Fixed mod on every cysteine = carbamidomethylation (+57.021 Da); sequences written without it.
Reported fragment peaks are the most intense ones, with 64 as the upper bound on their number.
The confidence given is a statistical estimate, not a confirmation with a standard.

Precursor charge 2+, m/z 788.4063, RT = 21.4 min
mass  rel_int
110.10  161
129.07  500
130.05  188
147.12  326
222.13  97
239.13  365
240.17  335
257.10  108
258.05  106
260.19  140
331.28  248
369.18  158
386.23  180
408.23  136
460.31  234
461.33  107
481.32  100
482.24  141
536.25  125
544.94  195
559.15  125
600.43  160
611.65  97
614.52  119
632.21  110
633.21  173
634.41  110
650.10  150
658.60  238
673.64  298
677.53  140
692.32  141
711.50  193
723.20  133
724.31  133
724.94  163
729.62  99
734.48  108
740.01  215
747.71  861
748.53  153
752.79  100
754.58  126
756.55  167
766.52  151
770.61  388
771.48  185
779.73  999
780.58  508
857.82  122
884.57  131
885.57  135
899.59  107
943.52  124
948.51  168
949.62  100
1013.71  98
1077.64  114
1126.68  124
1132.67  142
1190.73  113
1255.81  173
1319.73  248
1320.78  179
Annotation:
- y1-H2O, 129.07
- y1, 147.12
- b2-H2O, 239.13
- b2, 257.10
- y2, 260.19
- y3, 331.28
- b3-NH3, 369.18
- b3, 386.23
- y4, 460.31
- b4-H2O, 481.32
- b4-NH3, 482.24
- a5, 600.43
- prec-H2O++, 779.73
- y8, 948.51
- y8 M+1, 949.62
- y9, 1077.64
- y10, 1190.73
- y11, 1319.73
- y11 M+1, 1320.78
Candidates:
1. QKELEM[+15.9949]QNVEAIK: 0.99
PTMs: oxidation on M6
Chemical formula: C66H114N18O24S
Calculated mass: 1574.7974 Da
Matched intensity: 36%
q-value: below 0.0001
Source protein: Guanylate-binding protein, N-terminal domain-containing protein (TGME49_304990, A0A125YQM6)
Location: 1004-1016
Species: Toxoplasma gondii

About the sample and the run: The sample was obtained from Toxoplasma gondii. enzyme=trypsin. Data acquired on Orbitrap Eclipse. Fragment masses are of low resolution, good to about 0.5 m/z.